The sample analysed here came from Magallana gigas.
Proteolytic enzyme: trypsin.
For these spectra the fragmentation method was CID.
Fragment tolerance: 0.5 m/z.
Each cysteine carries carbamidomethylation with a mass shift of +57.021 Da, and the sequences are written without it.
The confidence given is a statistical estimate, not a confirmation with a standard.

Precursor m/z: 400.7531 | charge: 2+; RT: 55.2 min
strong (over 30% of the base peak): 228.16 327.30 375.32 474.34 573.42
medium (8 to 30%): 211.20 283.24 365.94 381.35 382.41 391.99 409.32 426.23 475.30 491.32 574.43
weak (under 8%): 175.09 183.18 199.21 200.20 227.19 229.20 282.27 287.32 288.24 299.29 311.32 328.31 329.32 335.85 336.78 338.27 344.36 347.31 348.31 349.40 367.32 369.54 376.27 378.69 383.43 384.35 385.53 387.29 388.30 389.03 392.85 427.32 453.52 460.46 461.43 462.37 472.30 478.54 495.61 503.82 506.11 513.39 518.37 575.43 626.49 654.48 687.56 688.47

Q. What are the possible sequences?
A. LNVVSLR
Estimated confidence: 0.99

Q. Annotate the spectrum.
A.
ion	m/z
y1	175.09
y2	288.24
y3	375.32
y4	474.34
y5	573.42
y6	687.56
b2	228.16
b3	327.30
b4	426.23
b6	626.49
b2-NH3	211.20
b4-NH3	409.32
a2	200.20
a3	299.29
p-H2O²⁺	391.99
y3 iso1	376.27
b4 iso1	427.32
y4 iso1	475.30
y5 iso1	574.43
y6 iso1	688.47

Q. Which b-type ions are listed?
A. b2, b3, b4 and b6.

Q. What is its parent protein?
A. Protein lap4 (CGI_10025025, K1QIL3), residues 338 to 344.